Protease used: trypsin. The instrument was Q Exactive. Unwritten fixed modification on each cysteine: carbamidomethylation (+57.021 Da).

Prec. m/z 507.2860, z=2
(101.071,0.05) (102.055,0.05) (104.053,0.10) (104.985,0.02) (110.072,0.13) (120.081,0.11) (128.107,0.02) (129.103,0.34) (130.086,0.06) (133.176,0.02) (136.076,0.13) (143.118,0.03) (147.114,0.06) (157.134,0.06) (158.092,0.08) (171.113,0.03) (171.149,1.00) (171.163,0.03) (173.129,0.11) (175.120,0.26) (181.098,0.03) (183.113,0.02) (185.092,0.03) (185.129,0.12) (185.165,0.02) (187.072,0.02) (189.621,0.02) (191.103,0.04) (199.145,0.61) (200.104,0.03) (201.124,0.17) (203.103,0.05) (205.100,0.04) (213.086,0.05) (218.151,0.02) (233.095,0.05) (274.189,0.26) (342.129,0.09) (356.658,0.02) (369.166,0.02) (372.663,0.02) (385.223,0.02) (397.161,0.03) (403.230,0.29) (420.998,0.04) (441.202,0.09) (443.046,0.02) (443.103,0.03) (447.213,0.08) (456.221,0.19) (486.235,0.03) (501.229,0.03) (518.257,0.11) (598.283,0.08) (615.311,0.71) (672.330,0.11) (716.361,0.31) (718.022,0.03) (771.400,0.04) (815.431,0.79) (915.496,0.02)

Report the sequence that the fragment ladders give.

Precursor m/z 507.2860, charge 2+, neutral mass 1012.557 Da.

The y ions, taken from the C-terminus, build up from water plus a proton (19.018):
y1 175.120: +156.102 = R
y2 274.189: +99.069 = V
y3 403.230: +129.041 = E
y4 518.257: +115.027 = D
y5 615.311: +97.054 = P
y6 716.361: +101.050 = T
y7 815.431: +99.070 = V
From the last y ion to the intact peptide (MH+): 198.13 = perhaps V + V

Partial sequence: (198.13 Da)VTPDEVR.

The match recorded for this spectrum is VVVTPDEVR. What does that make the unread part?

VV weighs 198.137, for the gap of 198.13.
Calculated mass 1012.555 Da; observed 1012.557 Da.

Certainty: 0.99
What each peak is: [(171.149, "a2"), (815.431, "y7"), (615.311, "y5"), (199.145, "b2"), (716.361, "y6"), (403.230, "y3"), (175.120, "y1"), (274.189, "y2"), (201.124, "internal VT"), (173.129, "internal VT-28"), (518.257, "y4"), (441.202, "internal PDEV"), (342.129, "internal PDE"), (158.092, "y1-17"), (598.283, "y5-17"), (102.055, "imm. E"), (213.086, "internal PD"), (501.229, "y4-17"), (185.092, "internal PD-28"), (183.113, "internal VT-18"), (385.223, "y3-18")]